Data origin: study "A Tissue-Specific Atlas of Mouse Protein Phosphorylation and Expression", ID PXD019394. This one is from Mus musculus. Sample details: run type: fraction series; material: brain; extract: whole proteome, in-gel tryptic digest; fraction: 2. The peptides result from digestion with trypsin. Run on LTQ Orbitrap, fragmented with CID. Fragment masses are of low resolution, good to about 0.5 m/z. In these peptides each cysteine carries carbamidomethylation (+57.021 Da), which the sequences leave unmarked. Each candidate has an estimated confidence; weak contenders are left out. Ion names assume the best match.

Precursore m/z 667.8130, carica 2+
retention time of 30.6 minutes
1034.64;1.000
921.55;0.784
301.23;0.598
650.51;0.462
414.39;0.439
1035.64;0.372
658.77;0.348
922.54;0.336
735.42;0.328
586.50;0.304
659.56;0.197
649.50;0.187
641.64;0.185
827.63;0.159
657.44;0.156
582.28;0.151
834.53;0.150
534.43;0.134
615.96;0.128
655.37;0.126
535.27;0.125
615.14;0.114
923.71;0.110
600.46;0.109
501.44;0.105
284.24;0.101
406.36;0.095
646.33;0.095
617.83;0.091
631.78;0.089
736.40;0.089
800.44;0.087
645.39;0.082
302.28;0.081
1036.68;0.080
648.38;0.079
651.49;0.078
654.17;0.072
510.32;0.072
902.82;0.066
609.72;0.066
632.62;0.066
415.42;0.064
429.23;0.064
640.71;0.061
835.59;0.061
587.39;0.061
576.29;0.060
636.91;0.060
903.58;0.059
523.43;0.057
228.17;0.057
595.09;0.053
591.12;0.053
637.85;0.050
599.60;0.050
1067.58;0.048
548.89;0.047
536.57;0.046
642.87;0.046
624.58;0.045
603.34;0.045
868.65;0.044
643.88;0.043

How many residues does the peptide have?
The peptide is 12 residues long.

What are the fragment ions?
406.36 is y4, 735.42 is y7 +AEE, 834.53 is y8 +V, 921.55 is y9 +S, 1034.64 is y10 +I, 586.50 is y11++ +H, 301.23 is b2 +YH, 414.39 is b3 +I, 501.44 is b4 +S, 600.46 is b5 +V, 800.44 is b7 +AE, 646.33 is y6-H2O, 284.24 is b2-NH3, 582.28 is b5-H2O, 658.77 is p-H2O++, 415.42 is b3 13C, 736.40 is y7 13C, 835.59 is y8 13C, 922.54 is y9 13C, 1035.64 is y10 13C

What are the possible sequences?
YHISVAEEGSDK
Conf.: firm

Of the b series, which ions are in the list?
b2, b3, b4, b5 and b7.

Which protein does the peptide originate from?
Intermembrane lipid transfer protein VPS13A (Vps13a, Q5H8C4), residues 2316 to 2327.

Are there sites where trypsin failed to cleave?
None present.